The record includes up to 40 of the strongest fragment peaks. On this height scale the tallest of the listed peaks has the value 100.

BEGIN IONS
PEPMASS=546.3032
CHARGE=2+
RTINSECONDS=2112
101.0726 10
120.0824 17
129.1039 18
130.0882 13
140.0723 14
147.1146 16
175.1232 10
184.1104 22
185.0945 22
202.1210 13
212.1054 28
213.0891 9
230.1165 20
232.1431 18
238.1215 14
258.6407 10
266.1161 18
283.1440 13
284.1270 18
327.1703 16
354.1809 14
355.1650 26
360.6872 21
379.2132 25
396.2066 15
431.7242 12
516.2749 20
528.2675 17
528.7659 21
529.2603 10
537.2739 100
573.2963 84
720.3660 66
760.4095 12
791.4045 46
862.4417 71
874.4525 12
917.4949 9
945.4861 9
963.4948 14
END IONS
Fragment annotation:
ion	m/z
y1	147.1146
b6	760.4095
b7	874.4525
b8	945.4861
y1-H2O	129.1039
y1-NH3	130.0882
b3-NH3	354.1809
F immonium	120.0824
Top candidate: VRDLFENAK
ID confidence: 0.90
Modified residues: none; Chemical formula: C48H78N14O15; Calculated monoisotopic mass: 1090.5771 Da; Mass error: +13.5 ppm; Backbone bonds with an ion: 3 of 8; Precursor neutral mass: 1090.592 Da

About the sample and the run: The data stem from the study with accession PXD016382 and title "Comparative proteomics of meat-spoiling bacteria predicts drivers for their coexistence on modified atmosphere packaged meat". Conditions of this sample: material: bacterial cells; medium: meat simulation medium; time: exponential growth phase. Protease for the digest: trypsin. Acquired on Q Exactive HF-X with HCD.